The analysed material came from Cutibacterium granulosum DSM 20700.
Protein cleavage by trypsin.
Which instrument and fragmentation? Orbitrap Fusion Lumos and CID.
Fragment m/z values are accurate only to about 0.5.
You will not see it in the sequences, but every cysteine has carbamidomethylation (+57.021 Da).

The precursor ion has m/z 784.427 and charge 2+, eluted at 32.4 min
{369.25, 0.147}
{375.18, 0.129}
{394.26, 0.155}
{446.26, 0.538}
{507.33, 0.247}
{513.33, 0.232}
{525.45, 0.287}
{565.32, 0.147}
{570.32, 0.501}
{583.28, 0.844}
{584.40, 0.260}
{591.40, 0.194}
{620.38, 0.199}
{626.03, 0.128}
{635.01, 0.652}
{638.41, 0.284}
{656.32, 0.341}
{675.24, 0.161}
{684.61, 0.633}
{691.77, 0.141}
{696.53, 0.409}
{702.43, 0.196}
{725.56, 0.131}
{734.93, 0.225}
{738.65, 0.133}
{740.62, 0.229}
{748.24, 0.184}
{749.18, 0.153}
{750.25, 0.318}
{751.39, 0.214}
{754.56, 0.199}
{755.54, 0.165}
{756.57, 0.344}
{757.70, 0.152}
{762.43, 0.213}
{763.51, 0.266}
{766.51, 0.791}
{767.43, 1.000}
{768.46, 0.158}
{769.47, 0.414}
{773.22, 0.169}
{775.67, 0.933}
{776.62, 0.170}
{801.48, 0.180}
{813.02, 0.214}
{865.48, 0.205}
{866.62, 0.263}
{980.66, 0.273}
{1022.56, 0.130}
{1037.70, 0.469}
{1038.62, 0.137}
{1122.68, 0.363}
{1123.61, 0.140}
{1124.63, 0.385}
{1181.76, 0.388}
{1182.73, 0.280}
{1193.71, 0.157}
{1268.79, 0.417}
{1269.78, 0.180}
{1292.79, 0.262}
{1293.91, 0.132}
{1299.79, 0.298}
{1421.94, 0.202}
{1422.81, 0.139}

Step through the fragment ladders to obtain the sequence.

Precursor neutral mass is 1566.839 Da (m/z 784.427, charge state 2+).

For the y series, read from the C-terminus and start from water plus a proton (19.018):
y? 375.18: +356.16 = an unread stretch
y? 446.26: +71.08 = A
y? 583.28: +137.02 = H
y? 696.53: +113.25 = L/I
y? 767.43: +70.90 = A
y? 866.62: +99.19 = V
y? 980.66: +114.04 = N
y? 1037.70: +57.04 = G
y? 1124.63: +86.93 = S
y? 1181.76: +57.13 = G
y? 1268.79: +87.03 = S
Subtract the last y ion from the whole peptide (MH+): 299.06 = a gap, perhaps L/I + W

b series, reading in from the N-terminus, initial value a proton (1.007):
b? 702.43: +701.42 = an unread stretch
b? 801.48: +99.05 = V
b? 1122.68: +321.20 = an unread stretch
b? 1193.71: +71.03 = A
b? 1292.79: +99.08 = V
b? 1421.94: +129.15 = E
Difference between MH+ less water and the last b ion: 127.90 = K/Q

Putting the steps together: (299.06 Da)SGSGNVALHAVE(K/Q). This is not a full sequence. Each L may be isoleucine.

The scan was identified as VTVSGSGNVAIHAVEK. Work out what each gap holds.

Gap 299.06 -> VTV (299.185)
The whole peptide comes to 1566.837 Da, against 1566.839 measured.

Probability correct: 0.99
Peaks accounted for: [(369.25, "b4-H2O"), (375.18, "y3"), (446.26, "y4"), (513.33, "b6-H2O"), (570.32, "b7-H2O"), (583.28, "y5"), (584.40, "y5 isotope"), (591.40, "y12++"), (635.01, "y13++"), (684.61, "y14++"), (696.53, "y6"), (702.43, "b8"), (734.93, "y15++"), (767.43, "y7"), (768.46, "y7 isotope"), (775.67, "precursor-H2O++"), (801.48, "b9"), (866.62, "y8"), (980.66, "y9"), (1037.70, "y10"), (1038.62, "y10 isotope"), (1122.68, "b12"), (1123.61, "b12 isotope"), (1124.63, "y11"), (1181.76, "y12"), (1182.73, "y12 isotope"), (1193.71, "b13"), (1268.79, "y13"), (1269.78, "y13 isotope"), (1292.79, "b14"), (1293.91, "b14 isotope"), (1421.94, "b15"), (1422.81, "b15 isotope")]